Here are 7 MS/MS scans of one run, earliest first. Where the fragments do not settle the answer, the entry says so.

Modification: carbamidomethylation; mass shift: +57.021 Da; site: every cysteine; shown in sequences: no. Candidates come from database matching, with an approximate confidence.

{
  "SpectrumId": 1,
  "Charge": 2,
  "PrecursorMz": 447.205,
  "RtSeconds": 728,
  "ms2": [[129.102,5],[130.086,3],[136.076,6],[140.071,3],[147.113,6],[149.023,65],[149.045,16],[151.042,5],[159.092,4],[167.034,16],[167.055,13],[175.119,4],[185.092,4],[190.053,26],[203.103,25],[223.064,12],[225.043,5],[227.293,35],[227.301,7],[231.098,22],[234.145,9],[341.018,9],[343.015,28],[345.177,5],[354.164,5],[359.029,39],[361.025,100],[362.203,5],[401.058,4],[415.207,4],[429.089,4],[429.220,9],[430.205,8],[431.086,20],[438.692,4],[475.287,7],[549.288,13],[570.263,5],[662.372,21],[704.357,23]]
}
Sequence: [+42.0106]-M[+15.9949]NDISQK (probable)
Molecular formula: C35H60N10O15S
Calculated monoisotopic mass: 892.3960 Da
Bond coverage: 4 of 6
Residues the ladder does not order: N2-D3, S5-Q6
Labelled peaks: 147.113 is y1, 362.203 is y3, 475.287 is y4, 704.357 is y6, 190.053 is b1, 129.102 is y1-H2O, 130.086 is y1-NH3, 345.177 is y3-NH3, 415.207 is precursor-CH4SO++, 438.692 is precursor-NH3++

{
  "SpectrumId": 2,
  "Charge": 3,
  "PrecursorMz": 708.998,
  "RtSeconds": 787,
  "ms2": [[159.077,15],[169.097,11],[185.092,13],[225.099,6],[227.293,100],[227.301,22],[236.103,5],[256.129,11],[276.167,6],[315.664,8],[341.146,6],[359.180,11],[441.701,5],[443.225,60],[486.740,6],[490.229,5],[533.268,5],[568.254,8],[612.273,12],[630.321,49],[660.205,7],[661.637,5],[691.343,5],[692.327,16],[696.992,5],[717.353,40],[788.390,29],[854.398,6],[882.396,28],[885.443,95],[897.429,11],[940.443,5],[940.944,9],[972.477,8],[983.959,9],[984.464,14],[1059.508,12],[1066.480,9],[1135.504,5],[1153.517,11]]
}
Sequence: ASSSYRETPSSSPASPQETR (confident)
Molecular formula: C86H137N27O36
Calculated monoisotopic mass: 2123.9720 Da
Bond coverage: 12 of 19
Residues the ladder does not order: A1-S2, S4-T8, Q17-E18, T19-R20
Labelled peaks: 276.167 is y2, 533.268 is y4, 630.321 is y5, 315.664 is y5++, 717.353 is y6, 359.180 is y6++, 788.390 is y7, 885.443 is y8, 443.225 is y8++, 972.477 is y9, 486.740 is y9++, 1059.508 is y10, 940.443 is y17++, 983.959 is y18++, 159.077 is b2, 882.396 is b8, 441.701 is b8++, 490.229 is b9++, 1066.480 is b10, 1153.517 is b11, 1135.504 is b11-H2O, 568.254 is b11-H2O++, 854.398 is a8, 169.097 is internal-PA, 185.092 is internal-PS, 256.129 is internal-SPA, 940.944 is y17++ M+1, 984.464 is y18++ M+1

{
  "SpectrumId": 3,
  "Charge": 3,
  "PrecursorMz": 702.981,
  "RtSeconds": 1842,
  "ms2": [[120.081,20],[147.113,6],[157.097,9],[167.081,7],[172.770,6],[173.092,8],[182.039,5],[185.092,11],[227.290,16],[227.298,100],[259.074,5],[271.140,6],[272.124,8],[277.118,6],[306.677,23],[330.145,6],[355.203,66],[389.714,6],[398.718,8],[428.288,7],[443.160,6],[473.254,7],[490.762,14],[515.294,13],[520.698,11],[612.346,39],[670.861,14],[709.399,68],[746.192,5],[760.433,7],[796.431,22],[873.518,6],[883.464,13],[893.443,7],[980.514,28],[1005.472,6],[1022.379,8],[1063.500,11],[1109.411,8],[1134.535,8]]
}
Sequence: EAFEEM[+15.9949]EGTSPSSPPPSGVR (probable)
Molecular formula: C88H135N23O35S
Calculated monoisotopic mass: 2105.9212 Da
Bond coverage: 6 of 19
Residues the ladder does not order: E1-S10, P16-R20
Labelled peaks: 515.294 is y5, 612.346 is y6, 306.677 is y6++, 709.399 is y7, 355.203 is y7++, 796.431 is y8, 398.718 is y8++, 883.464 is y9, 980.514 is y10, 490.762 is y10++, 389.714 is y8-H2O++, 330.145 is b3-H2O, 1022.379 is b9-H2O, 1109.411 is b10-H2O, 173.092 is a2, 157.097 is internal-GV, 167.081 is internal-SP-H2O, 185.092 is internal-SP, 272.124 is internal-SPS, 277.118 is internal-FE, 120.081 is imm(F)

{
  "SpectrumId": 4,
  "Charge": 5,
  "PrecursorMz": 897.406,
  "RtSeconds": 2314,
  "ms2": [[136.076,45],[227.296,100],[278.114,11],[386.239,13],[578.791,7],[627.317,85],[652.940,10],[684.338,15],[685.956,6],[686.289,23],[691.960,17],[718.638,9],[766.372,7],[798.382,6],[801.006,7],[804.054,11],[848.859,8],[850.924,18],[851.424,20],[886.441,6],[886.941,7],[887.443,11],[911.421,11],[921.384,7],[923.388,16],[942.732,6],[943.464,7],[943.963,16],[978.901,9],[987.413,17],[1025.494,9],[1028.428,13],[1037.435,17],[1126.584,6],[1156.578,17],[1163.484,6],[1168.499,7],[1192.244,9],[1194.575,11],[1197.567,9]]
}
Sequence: QIHM[+15.9949]VHKPDDDTDM[+15.9949]YNTPYTYNAGLYNPPYSAQSHPAAK (possible)
Labelled peaks: 386.239 is y4, 1156.578 is y11, 578.791 is y11++, 627.317 is y12++, 684.338 is y13++, 850.924 is y16++, 886.441 is y17++, 943.464 is y18++, 804.054 is y22+++, 1037.435 is b17++, 691.960 is b17+++, 921.384 is b15-NH3++, 1028.428 is b17-H2O++, 278.114 is internal-YN, 136.076 is imm(Y), 851.424 is y16++ M+1, 886.941 is y17++ M+1, 887.443 is y17++ M+2, 943.963 is y18++ M+1

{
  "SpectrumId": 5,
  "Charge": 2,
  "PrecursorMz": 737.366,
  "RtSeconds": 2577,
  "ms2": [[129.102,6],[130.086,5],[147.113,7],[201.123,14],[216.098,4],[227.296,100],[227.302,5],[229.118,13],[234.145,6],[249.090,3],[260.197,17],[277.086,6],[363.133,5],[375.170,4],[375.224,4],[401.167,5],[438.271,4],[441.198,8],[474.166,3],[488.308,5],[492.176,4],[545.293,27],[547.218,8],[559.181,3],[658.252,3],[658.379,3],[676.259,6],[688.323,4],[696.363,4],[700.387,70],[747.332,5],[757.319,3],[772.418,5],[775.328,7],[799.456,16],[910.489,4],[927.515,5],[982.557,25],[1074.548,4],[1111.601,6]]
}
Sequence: NTM[+15.9949]EPLNIPDVSK (confident)
Molecular formula: C62H104N16O23S
Calculated monoisotopic mass: 1472.7181 Da
Bond coverage: 8 of 12
Residues the ladder does not order: N1-T2, P5-L6, P9-V11
Labelled peaks: 147.113 is y1, 234.145 is y2, 545.293 is y5, 658.379 is y6, 772.418 is y7, 982.557 is y9, 1111.601 is y10, 216.098 is b2, 363.133 is b3, 492.176 is b4, 129.102 is y1-H2O, 130.086 is y1-NH3, 474.166 is b4-H2O, 438.271 is internal-PLNI

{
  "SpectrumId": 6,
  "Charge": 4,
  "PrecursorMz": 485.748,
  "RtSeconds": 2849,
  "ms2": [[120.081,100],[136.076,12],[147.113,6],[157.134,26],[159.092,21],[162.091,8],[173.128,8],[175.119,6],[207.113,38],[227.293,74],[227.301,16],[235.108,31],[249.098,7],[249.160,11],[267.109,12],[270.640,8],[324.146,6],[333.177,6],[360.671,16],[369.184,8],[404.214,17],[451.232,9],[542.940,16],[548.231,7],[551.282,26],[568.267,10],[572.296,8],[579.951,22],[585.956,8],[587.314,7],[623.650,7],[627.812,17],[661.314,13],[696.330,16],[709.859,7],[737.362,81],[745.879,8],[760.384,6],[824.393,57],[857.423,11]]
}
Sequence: ALEHAFQLEHIM[+15.9949]DLTR (probable)
Molecular formula: C85H134N24O26S
Calculated monoisotopic mass: 1938.9622 Da
Bond coverage: 7 of 15
Residues the ladder does not order: F6-Q7, L8-T15
Labelled peaks: 175.119 is y1, 572.296 is y9++, 709.859 is y11++, 542.940 is y13+++, 585.956 is y14+++, 623.650 is y15+++, 451.232 is b4, 587.314 is y5-CH4SO, 627.812 is y10-NH3++, 824.393 is b14-NH3++, 157.134 is a2, 120.081 is imm(F)
Probable second peptide in the scan: FSWFAGEK, 2+, precursor 486.23. Ions: 147.113 is y1, 235.108 is b2, 333.177 is y3, 404.214 is y4, 551.282 is y5, 737.362 is y6

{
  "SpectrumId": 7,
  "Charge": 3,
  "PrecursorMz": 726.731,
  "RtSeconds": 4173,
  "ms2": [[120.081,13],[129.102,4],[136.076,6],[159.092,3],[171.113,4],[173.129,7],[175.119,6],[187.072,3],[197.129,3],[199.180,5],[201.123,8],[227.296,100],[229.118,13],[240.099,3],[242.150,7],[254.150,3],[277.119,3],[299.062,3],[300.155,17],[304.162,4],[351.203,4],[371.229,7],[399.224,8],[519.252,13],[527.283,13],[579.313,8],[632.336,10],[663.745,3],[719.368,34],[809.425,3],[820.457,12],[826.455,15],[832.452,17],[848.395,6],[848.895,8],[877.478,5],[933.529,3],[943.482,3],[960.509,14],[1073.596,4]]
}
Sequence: VEAVQPGPVVELQLSLSQER (confident)
Molecular formula: C95H160N26O32
Calculated monoisotopic mass: 2177.1692 Da
Bond coverage: 13 of 19
Residues the ladder does not order: V1-E2, P6-V9, V10-E11, S17-Q18
Labelled peaks: 175.119 is y1, 304.162 is y2, 519.252 is y4, 632.336 is y5, 719.368 is y6, 832.452 is y7, 960.509 is y8, 1073.596 is y9, 826.455 is y15++, 229.118 is b2, 300.155 is b3, 399.224 is b4, 527.283 is b5, 877.478 is b9, 943.482 is y8-NH3, 201.123 is a2, 371.229 is a4, 171.113 is internal-AV, 197.129 is internal-PV, 242.150 is internal-LQ, 254.150 is internal-GPV, 351.203 is internal-PGPV, 579.313 is internal-PGPVVE

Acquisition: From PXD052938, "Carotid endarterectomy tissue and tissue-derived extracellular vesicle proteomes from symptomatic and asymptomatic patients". Organism of origin: Homo sapiens. Peptides were produced with trypsin as the protease. Mass spectrometer: Orbitrap Exploris 480. Fragmentation method: HCD.